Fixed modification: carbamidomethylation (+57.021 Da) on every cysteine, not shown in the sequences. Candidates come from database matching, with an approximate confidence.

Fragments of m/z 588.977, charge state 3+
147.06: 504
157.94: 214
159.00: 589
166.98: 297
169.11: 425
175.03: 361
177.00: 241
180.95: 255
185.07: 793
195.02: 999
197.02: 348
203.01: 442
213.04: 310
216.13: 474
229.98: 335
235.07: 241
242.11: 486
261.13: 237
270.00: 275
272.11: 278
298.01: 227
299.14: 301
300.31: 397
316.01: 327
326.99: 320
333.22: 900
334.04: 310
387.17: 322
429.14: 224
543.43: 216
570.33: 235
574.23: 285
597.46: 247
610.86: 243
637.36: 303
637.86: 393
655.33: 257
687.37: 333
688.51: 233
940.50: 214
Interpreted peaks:
y1 +K 147.06
y2 +W 333.22
y2++ 166.98
y4 +KI 574.23
y5 +L 687.37
y10++ 637.86
y3-NH3 429.14
b2-H2O 213.04
b3-H2O 270.00
a2 203.01
imm(W) 159.00
Sequence: ETGGFSQEELLKIWK 90%
Elemental formula: C81H125N19O25
Explained intensity: 32%
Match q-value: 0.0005
Species: Homo sapiens
Residues whose order the peaks leave open: E1-F5, S6-L10, K12-I13

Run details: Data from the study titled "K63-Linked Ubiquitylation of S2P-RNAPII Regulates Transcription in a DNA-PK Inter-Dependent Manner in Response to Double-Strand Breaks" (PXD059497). Species sampled: Homo sapiens. Sample conditions: strain: U2OS; material: cell lysate immunoprecipitate; treatment: untreated control; antibody: control IgG; extract: immunoprecipitation, on-bead digestion. Proteins were cut into peptides with trypsin. Instrument and fragmentation method: Orbitrap Fusion Lumos, HCD. Fragment masses are of low resolution, good to about 0.5 m/z.